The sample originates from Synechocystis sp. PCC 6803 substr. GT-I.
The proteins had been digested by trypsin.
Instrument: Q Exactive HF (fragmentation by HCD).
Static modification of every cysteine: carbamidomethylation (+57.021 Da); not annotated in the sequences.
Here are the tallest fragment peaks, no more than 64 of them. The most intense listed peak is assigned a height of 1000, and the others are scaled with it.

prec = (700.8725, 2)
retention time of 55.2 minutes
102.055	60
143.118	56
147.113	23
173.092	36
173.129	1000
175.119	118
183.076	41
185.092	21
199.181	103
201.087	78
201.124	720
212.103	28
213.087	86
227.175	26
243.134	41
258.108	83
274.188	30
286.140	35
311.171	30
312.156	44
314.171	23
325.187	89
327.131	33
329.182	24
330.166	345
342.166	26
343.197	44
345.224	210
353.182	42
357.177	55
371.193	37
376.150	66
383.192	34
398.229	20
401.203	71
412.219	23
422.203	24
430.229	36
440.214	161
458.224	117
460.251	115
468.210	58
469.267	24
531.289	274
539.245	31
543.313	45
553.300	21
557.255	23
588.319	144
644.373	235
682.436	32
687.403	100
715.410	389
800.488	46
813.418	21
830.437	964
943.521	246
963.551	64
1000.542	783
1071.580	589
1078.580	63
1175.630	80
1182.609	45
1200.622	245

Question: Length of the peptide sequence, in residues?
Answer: 14 residues.

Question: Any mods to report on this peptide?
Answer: Yes, the peptide bears deamidation on N7.

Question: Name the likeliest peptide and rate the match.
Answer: SLEAGIN(deam)ALADAVR (confidence 0.99)

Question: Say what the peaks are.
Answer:
102.055 → imm(E)
173.092 → int EA-CO
173.129 → a2
175.119 → y1
183.076 → int EA-H2O
201.087 → int EA
201.124 → b2
243.134 → int LE
258.108 → int EAG
274.188 → y2
286.140 → int GIN(deam)
312.156 → b3-H2O
314.171 → int LEA
330.166 → b3
345.224 → y3
357.177 → int AGIN(deam)
371.193 → int LEAG
383.192 → b4-H2O
401.203 → b4
430.229 → a5
440.214 → b5-H2O
458.224 → b5
460.251 → y4
531.289 → y5
553.300 → b6-H2O
644.373 → y6
715.410 → y7
830.437 → y8
943.521 → y9
1000.542 → y10
1071.580 → y11
1182.609 → y12-H2O
1200.622 → y12

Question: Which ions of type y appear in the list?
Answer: y1, y2, y3, y4, y5, y6, y7, y8, y9, y10, y11 and y12.

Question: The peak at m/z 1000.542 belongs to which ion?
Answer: m/z 1000.542 represents y10, namely the last 10 residues (GINALADAVR), charge 1+.

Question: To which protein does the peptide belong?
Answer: Chaperonin GroEL 2 (groEL2, P22034), residues 14 to 27.